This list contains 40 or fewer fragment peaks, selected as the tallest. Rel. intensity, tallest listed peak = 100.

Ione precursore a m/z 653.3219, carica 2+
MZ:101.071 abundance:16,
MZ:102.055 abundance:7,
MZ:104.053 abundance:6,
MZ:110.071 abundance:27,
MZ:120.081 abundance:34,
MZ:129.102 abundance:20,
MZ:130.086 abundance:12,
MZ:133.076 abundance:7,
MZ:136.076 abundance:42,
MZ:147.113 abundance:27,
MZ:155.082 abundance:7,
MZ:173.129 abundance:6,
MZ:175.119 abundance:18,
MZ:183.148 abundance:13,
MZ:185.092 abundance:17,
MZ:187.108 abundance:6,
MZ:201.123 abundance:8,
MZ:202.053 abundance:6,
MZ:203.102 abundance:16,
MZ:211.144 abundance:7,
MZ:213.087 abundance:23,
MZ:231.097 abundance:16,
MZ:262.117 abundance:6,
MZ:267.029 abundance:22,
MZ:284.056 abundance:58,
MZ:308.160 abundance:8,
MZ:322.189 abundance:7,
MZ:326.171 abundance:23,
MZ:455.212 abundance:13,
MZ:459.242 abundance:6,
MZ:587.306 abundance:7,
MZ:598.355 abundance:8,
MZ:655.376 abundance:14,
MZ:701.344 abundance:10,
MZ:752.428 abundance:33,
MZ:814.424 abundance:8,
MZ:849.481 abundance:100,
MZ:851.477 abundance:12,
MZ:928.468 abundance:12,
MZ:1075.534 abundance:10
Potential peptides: {"TEFNLNQHFR": "almost certain"}
Mods: none
Molecular formula: C58H84N18O17
Theoretical neutral mass: 1304.6262 Da
Share of listed intensity explained: 31%
Bonds covered: 8 of 9
Protein match: Collagen alpha-1(XII) chain (col12a1b, A0A8M6YUY1)
Stretches of unproven order: T1-E2
Fragment ions:
120.08	imm F
110.07	imm H
213.09	b2-H2O
175.12	y1
101.07	imm Q
231.10	b2
203.10	a2
928.47	y7
701.34	y5
1075.53	y8
814.42	y6
587.31	y4
322.19	y2
102.06	imm E
459.24	y3

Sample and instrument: The sample derives from Danio rerio. Digestion: trypsin. The mass spectrometer was Q Exactive. Multiply charged fragments may be listed at their singly charged m/z, since the data were charge-deconvoluted.